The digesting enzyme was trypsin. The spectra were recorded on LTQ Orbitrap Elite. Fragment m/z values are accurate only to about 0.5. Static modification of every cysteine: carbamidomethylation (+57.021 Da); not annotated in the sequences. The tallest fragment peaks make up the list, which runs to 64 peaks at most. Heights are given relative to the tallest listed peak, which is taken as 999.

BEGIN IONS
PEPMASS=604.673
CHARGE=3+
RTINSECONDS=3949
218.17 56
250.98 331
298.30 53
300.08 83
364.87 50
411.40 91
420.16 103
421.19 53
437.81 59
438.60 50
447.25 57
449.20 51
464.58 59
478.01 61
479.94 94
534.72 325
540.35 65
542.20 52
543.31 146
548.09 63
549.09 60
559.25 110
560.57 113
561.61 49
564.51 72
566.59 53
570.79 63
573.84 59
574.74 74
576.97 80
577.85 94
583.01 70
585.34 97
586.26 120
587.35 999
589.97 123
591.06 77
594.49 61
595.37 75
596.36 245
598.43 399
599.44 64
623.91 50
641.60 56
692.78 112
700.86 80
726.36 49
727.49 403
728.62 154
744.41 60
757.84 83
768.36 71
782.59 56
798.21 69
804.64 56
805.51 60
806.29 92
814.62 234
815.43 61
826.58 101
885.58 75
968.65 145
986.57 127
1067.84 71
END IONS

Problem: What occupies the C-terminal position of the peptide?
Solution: K, that is, lysine.

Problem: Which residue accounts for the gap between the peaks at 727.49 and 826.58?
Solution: Measured gap 99.09 versus residue mass 99.07: a match to valine (V).

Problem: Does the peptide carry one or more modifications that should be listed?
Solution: No, nothing to report.

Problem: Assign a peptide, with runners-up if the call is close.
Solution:
- AILIETDETVEPLAVAK [almost certain]

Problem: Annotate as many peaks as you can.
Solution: y2 at 218.17, b3 at 298.30, b4 at 411.40, y9^2 at 464.58, b10-18^2 at 534.72, b5 at 540.35, b10^2 at 543.31, y11^2 at 586.26, y6 at 598.43, y6 13C at 599.44, y7 at 727.49, y7 13C at 728.62, y14^2 at 757.84, y15^2 at 814.62, y8 at 826.58, b8 at 885.58, b9-18 at 968.65, b9 at 986.57

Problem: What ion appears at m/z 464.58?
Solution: The peak at m/z 464.58 belongs to y9^2, i.e. the last 9 residues (TVEPLAVAK), charge 2+.

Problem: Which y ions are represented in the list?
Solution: y2, y6, y7, y8, y9, y11, y14 and y15.

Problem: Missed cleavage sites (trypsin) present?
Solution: None.

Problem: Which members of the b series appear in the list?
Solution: b3, b4, b5, b8, b9 and b10.